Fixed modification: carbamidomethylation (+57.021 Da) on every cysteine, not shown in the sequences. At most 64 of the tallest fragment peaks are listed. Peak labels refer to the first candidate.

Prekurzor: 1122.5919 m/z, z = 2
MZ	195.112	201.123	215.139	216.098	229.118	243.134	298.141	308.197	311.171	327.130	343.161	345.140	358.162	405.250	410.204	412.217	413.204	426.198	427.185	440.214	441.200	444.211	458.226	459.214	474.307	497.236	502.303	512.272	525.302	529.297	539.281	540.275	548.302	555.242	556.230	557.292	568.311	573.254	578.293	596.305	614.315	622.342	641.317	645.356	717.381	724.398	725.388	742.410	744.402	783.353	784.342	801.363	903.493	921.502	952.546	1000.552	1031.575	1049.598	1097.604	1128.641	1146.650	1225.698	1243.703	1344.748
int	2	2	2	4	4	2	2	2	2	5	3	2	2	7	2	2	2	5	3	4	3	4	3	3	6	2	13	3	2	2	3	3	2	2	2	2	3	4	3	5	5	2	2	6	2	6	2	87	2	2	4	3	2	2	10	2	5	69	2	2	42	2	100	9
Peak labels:
mz,ion
548.302,y5
645.356,y6
742.410,y7
952.546,y9
1049.598,y10
525.302,y10++
1146.650,y11
1243.703,y12
1344.748,y13
229.118,b2
343.161,b3
444.211,b4
557.292,b5
801.363,b7
724.398,y7-H2O
725.388,y7-NH3
1128.641,y11-H2O
1225.698,y12-H2O
426.198,b4-H2O
427.185,b4-NH3
539.281,b5-H2O
783.353,b7-H2O
784.342,b7-NH3
201.123,a2
529.297,a5
195.112,int PP
215.139,int TL
216.098,int NT
243.134,int LE
308.197,int PPL
327.130,int ENT-H2O
345.140,int ENT
358.162,int LED
405.250,int PPPL
410.204,int PPSQ
413.204,int DVTP
458.226,int ENTL
497.236,int PPSQS
502.303,int PPPPL
596.305,int PPSQSV
Putative peptide: VENTLEDVTPPPPLPPSQSVK - 0.99
Molecular formula: C100H162N24O34
Backbone bonds with an ion: 13 of 20
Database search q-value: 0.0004
From protein: DUF4795 domain-containing protein (g.27943, A0A1B6ENX7)
Residues: 99-119
Precursor neutral mass: 2243.169 Da
Order not fixed by the main ion series: V1-E2, E6-D7, P13-L14, S17-K21

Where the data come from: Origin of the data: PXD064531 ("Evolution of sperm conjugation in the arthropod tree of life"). Sample conditions: organism: Cuerna striata; material: spermatostyles (pooled from several males); extract: SDS-PAGE gel slice, in-gel tryptic digest; fraction: gel slice 3. Cleavage enzyme: trypsin. Which instrument? Orbitrap Fusion Lumos.